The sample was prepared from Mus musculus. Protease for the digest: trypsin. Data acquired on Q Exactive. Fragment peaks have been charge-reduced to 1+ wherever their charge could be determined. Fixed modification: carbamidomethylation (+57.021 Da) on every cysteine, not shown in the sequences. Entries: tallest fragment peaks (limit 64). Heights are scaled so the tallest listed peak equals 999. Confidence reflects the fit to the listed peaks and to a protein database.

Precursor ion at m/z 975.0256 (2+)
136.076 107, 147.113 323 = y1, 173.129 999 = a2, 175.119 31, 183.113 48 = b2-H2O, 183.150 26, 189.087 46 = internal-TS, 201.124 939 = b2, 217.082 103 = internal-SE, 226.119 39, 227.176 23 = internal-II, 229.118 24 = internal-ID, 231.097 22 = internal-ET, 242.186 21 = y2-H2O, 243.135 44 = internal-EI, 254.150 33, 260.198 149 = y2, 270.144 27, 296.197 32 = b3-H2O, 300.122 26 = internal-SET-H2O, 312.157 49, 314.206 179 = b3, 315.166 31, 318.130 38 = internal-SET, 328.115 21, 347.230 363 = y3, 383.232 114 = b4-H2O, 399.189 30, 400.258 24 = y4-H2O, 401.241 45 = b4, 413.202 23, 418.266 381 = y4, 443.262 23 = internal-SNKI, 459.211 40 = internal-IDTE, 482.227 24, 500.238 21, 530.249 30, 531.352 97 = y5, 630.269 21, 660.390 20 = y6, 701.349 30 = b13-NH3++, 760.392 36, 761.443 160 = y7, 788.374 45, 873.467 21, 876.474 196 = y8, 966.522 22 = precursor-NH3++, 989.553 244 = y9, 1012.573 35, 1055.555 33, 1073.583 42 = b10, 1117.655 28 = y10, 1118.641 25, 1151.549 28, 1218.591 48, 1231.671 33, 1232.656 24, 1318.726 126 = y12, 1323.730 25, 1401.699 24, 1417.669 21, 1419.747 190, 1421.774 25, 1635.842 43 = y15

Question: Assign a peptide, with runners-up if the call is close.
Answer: SIISETSNKIDTEIASLK
Estimated probability: 0.99